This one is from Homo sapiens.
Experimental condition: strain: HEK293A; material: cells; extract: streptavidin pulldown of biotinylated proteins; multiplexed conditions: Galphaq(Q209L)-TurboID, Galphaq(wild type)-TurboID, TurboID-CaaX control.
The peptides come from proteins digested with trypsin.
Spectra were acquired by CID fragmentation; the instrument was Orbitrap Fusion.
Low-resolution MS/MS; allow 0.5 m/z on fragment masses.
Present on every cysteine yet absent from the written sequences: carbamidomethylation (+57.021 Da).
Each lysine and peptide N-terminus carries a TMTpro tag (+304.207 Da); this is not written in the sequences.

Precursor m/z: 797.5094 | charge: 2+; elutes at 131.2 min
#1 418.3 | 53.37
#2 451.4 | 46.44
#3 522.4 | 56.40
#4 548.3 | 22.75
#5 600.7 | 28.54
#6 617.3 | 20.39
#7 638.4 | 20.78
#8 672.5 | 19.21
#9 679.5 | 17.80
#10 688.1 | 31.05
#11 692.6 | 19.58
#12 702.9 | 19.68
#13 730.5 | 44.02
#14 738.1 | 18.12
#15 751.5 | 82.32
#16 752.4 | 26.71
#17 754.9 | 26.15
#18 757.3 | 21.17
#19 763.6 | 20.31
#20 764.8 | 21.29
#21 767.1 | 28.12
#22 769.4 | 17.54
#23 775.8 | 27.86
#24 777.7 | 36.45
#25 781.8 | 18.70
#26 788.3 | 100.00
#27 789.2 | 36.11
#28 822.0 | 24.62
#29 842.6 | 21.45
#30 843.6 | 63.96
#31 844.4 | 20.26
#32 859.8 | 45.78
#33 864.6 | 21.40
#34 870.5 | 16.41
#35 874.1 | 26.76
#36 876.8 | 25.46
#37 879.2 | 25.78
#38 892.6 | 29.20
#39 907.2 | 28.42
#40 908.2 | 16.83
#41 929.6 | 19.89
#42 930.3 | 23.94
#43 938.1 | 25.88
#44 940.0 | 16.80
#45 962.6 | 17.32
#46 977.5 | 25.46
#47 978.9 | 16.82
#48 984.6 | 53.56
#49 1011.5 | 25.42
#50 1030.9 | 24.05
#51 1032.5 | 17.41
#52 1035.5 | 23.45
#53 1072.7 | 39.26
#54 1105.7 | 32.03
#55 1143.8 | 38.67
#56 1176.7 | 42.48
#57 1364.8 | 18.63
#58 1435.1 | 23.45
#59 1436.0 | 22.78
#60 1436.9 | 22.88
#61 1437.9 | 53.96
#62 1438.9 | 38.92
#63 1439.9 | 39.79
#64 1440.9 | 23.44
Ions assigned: 418.3 -> b1 | 451.4 -> y1 | 522.4 -> y2 | 617.3 -> b3 | 730.5 -> b4 | 751.5 -> y4 | 752.4 -> y4 M+1 | 788.3 -> precursor-H2O^2 | 843.6 -> b5 | 844.4 -> b5 M+1 | 864.6 -> y5 | 1072.7 -> b7 | 1105.7 -> y7 | 1143.8 -> b8 | 1176.7 -> y8
Best match: LAQLITQAK
ID confidence: very strong, 99%
Modifications: only the fixed ones | Elemental formula: C60[13C]14H130N14[15N]4O19 | Share of listed intensity explained: 36% | Bond coverage: 7 of 8 | Protein match: Sphingomyelin phosphodiesterase 4 (SMPD4, Q9NXE4) | Position in protein: 596-604 | Protein's organism: Homo sapiens | Neutral mass: 1593.004 Da | Residues whose order the peaks leave open: T6-Q7